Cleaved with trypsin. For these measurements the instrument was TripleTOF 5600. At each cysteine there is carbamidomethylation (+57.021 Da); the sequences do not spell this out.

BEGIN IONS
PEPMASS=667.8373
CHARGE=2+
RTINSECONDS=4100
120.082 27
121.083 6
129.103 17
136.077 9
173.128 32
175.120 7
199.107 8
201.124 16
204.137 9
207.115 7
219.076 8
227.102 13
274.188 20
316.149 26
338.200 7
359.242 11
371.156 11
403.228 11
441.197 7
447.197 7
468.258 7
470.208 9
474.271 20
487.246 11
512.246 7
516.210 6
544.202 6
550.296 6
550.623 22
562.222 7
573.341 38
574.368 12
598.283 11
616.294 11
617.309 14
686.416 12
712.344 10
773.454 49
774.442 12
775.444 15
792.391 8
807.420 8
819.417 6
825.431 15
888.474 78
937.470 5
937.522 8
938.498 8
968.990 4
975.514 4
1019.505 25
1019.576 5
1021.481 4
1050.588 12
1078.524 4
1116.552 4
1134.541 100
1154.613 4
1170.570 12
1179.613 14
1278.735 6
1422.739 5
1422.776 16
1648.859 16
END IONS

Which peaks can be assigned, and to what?
y1 175.120
y2 274.188
y3 403.228
y4 474.271
y5 573.341
y6 686.416
y7 773.454
y8 888.474
y9 1019.505
y10 1134.541
b2 201.124
b3 316.149
b4 447.197
b5 562.222
y10-H2O 1116.552
b5-H2O 544.202
a2 173.128

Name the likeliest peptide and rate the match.
1. SLDMDSIVAEVR (prob. 99%)

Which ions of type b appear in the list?
b2, b3, b4 and b5.